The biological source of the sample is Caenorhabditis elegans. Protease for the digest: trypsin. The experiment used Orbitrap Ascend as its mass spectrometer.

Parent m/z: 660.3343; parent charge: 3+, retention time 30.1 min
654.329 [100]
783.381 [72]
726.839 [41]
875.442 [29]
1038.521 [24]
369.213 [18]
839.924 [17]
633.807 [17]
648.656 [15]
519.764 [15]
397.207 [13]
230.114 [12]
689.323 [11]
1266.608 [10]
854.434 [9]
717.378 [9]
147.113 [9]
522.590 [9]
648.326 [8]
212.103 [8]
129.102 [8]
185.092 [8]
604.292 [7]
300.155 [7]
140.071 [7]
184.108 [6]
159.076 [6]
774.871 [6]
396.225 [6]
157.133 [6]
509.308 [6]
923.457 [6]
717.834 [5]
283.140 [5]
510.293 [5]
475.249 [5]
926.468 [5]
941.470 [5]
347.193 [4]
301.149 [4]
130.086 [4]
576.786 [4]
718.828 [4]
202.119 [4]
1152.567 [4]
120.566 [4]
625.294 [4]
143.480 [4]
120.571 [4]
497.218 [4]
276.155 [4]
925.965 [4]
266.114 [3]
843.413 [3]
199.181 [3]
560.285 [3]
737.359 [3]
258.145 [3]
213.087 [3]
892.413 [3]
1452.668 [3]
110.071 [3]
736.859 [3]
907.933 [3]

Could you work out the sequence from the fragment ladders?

Neutral mass 1977.981 Da (precursor m/z 660.3343, 3+).

y series from the C-terminal end, starting value H2O + H+ (19.018):
y1 147.113: +128.095 = K
y2 276.155: +129.042 = E
y3 347.193: +71.038 = A
y4 475.249: +128.056 = Q
y5 604.292: +129.043 = E
y6 717.378: +113.086 = L/I
y7 854.434: +137.056 = H
y(n) 1152.567: +298.133 = an unresolved gap
y(n) 1266.608: +114.041 = N
y(n) 1452.668: +186.060 = E(+57.02)
Whole peptide (MH+) minus the last y ion: 526.32 = an unresolved gap

Start at 1.007 (a proton) and follow the b series from the N-terminus:
b2 230.114: +229.107 = a gap that could be Q + T
b3 301.149: +71.035 = A
b(n) 941.470: +640.321 = an unresolved gap
b(n) 1038.521: +97.051 = P

Given the precursor mass, the b ion at 301.149 and the y ion at 1452.668 break bonds that are 226.18 apart: maybe L/I + L/I
Given the precursor mass, the b ion at 941.470 and the y ion at 1152.567 break bonds that are 114.04 apart: N
Given the precursor mass, the b ion at 1038.521 and the y ion at 854.434 break bonds that are 87.04 apart: S

Together the steps give [229.107]A[226.18]E[Carbamidomethyl]NNPSHLEQAEK, with each open stretch written as its mass. Leu and Ile weigh the same, so both are written L.

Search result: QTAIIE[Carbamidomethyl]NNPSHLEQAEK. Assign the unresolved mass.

The gap of 229.107 is QT, calculated 229.106.
The gap of 226.18 is II, calculated 226.168.
The whole peptide comes to 1977.976 Da, against 1977.981 measured.

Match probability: 90%
Matched peaks:
110.071,imm H
129.102,y(1)-H2O
130.086,y(1)-NH3
147.113,y(1)
185.092,internal PS
202.119,a(2)
212.103,b(2)-H2O
213.087,b(2)-NH3
230.114,b(2)
258.145,y(2)-H2O
276.155,y(2)
283.140,b(3)-H2O
300.155,internal IE[Carbamidomethyl]
301.149,b(3)
347.193,y(3)
396.225,b(4)-H2O
397.207,b(4)-NH3
475.249,y(4)
509.308,b(5)-H2O
510.293,b(5)-NH3
519.764,y(9)^2+
560.285,y(14)^3+
576.786,y(10)^2+
604.292,y(5)
625.294,y(11)-NH3^2+
633.807,y(11)^2+
654.329,precursor-H2O^3+
717.378,y(6)
717.834,y(12)-H2O^2+
726.839,y(12)^2+
774.871,y(13)-NH3^2+
783.381,y(13)^2+
839.924,y(14)^2+
843.413,b(15)-H2O^2+
854.434,y(7)
875.442,y(15)^2+
907.933,b(16)-H2O^2+
923.457,b(8)-H2O
925.965,y(16)^2+
926.468,y(16)^2+ isotope
941.470,b(8)
1038.521,b(9)
1152.567,y(10)
1266.608,y(11)
1452.668,y(12)